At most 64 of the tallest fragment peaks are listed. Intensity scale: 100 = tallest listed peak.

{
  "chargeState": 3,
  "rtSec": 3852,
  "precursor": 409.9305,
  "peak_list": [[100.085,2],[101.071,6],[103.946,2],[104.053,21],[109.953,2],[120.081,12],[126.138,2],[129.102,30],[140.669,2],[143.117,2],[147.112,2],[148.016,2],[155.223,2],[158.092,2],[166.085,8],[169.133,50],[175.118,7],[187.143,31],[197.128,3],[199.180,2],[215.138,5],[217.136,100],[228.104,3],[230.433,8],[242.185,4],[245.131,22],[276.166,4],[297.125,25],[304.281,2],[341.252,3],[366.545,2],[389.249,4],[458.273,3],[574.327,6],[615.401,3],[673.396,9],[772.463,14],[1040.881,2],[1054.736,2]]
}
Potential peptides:
* TLLKVVGQLTR	0.99
Explained intensity: 23% | Backbone bonds with an ion: 7 of 10 | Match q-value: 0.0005 | From protein: PRKC apoptosis WT1 regulator protein (PAWR, Q96IZ0) | Protein positions: 330-340 | Species: Homo sapiens | Residues whose order the peaks leave open: T1-L2, L3-K4, G7-Q8
Explained peaks: 101.07 -> Q immonium; 158.09 -> y1-NH3; 175.12 -> y1; 187.14 -> a2; 197.13 -> b2-H2O; 215.14 -> b2; 276.17 -> y2; 341.25 -> int LKV; 389.25 -> y3; 574.33 -> y5; 673.40 -> y6; 772.46 -> y7

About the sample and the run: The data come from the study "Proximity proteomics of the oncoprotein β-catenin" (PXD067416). Sampled organism(s): Homo sapiens. Digested with trypsin. Tandem mass spectra were obtained on LTQ Orbitrap Velos by means of HCD fragmentation.